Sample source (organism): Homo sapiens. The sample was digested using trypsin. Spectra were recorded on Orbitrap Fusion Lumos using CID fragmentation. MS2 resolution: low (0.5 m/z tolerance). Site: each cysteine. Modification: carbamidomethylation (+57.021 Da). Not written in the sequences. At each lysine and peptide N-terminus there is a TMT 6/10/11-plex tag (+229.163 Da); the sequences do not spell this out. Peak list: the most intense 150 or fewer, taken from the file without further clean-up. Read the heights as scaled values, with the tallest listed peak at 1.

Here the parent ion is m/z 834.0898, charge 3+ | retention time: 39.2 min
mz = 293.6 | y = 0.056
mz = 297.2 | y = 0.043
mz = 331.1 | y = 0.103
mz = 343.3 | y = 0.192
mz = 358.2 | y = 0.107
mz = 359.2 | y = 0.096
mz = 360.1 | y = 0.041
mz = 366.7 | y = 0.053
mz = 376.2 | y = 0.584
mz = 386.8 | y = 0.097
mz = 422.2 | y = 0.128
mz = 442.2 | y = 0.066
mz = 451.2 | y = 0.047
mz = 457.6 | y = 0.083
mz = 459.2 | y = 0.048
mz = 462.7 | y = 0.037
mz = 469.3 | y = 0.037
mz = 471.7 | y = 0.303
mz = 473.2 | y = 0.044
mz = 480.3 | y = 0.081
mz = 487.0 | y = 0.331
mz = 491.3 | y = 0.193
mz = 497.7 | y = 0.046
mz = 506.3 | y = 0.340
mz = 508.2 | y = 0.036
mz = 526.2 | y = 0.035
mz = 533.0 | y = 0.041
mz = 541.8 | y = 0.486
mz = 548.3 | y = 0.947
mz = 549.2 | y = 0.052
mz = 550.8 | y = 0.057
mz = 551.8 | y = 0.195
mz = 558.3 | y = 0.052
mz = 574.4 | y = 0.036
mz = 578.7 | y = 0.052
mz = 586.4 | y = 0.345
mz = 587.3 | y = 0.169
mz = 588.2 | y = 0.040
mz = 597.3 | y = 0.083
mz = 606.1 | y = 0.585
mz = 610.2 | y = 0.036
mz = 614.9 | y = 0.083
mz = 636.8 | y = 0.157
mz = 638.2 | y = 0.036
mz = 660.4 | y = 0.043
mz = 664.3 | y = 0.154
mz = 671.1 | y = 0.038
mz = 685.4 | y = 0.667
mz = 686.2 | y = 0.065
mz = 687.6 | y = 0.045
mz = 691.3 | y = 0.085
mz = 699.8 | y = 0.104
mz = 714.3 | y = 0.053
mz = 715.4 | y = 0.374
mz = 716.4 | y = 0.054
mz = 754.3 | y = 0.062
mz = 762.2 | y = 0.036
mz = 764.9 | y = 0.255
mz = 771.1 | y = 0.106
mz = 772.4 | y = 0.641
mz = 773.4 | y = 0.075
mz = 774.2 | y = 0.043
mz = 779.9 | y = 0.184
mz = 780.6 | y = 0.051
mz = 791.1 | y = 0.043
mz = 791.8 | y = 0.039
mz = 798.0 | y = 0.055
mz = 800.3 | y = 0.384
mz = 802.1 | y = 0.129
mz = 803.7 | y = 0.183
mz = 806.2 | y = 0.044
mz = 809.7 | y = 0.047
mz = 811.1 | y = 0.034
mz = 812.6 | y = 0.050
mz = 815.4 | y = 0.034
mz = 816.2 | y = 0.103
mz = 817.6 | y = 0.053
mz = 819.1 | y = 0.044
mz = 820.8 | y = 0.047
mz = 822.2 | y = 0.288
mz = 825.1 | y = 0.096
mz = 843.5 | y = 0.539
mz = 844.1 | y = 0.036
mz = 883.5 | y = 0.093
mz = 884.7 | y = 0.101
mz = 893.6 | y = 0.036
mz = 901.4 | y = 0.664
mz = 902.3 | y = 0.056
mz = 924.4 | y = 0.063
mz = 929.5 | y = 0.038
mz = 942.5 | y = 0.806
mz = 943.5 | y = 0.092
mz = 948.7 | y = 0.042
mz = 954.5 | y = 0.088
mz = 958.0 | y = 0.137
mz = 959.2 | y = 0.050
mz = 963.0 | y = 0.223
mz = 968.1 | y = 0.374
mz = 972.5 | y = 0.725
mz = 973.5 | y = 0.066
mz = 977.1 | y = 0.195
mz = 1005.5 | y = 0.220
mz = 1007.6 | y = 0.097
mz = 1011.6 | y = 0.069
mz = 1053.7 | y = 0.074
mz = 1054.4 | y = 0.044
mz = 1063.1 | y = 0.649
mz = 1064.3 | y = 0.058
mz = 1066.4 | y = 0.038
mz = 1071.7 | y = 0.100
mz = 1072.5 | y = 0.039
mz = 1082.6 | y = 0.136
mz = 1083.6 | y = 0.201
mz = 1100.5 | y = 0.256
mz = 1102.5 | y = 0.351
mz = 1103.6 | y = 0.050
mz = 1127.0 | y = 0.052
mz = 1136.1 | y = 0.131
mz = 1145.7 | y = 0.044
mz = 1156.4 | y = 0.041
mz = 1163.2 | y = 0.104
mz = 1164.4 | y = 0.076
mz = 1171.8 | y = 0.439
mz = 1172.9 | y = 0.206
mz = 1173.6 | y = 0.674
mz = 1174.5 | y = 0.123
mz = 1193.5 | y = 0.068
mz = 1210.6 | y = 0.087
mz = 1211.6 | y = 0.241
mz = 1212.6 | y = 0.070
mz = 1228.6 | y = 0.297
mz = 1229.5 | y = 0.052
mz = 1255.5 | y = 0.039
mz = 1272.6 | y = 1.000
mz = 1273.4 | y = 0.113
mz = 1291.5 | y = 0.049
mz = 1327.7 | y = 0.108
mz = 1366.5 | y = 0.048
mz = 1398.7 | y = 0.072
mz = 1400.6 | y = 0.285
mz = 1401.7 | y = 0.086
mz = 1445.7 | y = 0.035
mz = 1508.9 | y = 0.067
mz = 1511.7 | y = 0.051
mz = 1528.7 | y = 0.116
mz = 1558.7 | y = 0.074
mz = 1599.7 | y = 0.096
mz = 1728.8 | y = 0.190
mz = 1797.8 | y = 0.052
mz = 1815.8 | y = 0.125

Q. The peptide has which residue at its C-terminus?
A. Lysine, symbol K.

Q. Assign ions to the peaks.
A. 331.1 (a1), 343.3 (y4^2), 376.2 (y1), 386.8 (y5^2), 451.2 (y6^2), 459.2 (a2), 469.3 (b2-H2O), 471.7 (b6^2), 487.0 (y7^2), 491.3 (y2), 548.3 (y3), 549.2 (y3 iso1), 550.8 (y8^2), 551.8 (b7^2), 558.3 (a3), 586.4 (b3), 587.3 (b3 iso1), 614.9 (y9^2), 636.8 (b9^2), 664.3 (y10^2), 685.4 (y4), 686.2 (y4 iso1), 699.8 (y11^2), 715.4 (b4), 716.4 (b4 iso1), 764.9 (b11^2), 771.1 (y12-H2O^2), 772.4 (y5), 773.4 (y5 iso1), 779.9 (y12^2), 800.3 (b12^2), 843.5 (b5), 883.5 (y6-H2O), 893.6 (y14^2), 901.4 (y6), 902.3 (y6 iso1), 942.5 (b6), 943.5 (b6 iso1), 954.5 (y7-H2O), 958.0 (y15^2), 968.1 (b15-H2O^2), 972.5 (y7), 973.5 (y7 iso1), 977.1 (b15^2), 1005.5 (b16^2), 1007.6 (y16^2), 1063.1 (b17^2), 1071.7 (y17^2), 1082.6 (y8-H2O), 1083.6 (y8-NH3), 1100.5 (y8), 1102.5 (b7), 1103.6 (b7 iso1), 1173.6 (b8), 1174.5 (b8 iso1), 1211.6 (y9-NH3), 1212.6 (y9-NH3 iso1), 1228.6 (y9), 1229.5 (y9 iso1), 1272.6 (b9), 1273.4 (b9 iso1), 1327.7 (y10), 1398.7 (y11), 1400.6 (b10), 1401.7 (b10 iso1), 1511.7 (b11-NH3), 1528.7 (b11), 1558.7 (y12), 1599.7 (b12), 1728.8 (b13), 1815.8 (b14)

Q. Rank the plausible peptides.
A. EQVEQVCAVQQAESHGDK
Probability: 0.99

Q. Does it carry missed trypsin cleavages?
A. No, none.

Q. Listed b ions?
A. b3, b4, b5, b6, b7, b8, b9, b10, b11, b12, b13, b14, b15, b16 and b17.

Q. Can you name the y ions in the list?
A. y1, y2, y3, y4, y5, y6, y7, y8, y9, y10, y11, y12, y14, y15, y16 and y17.

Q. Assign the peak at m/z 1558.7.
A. Identity of m/z 1558.7: y12 - the last 12 residues (CAVQQAESHGDK), charge 1+.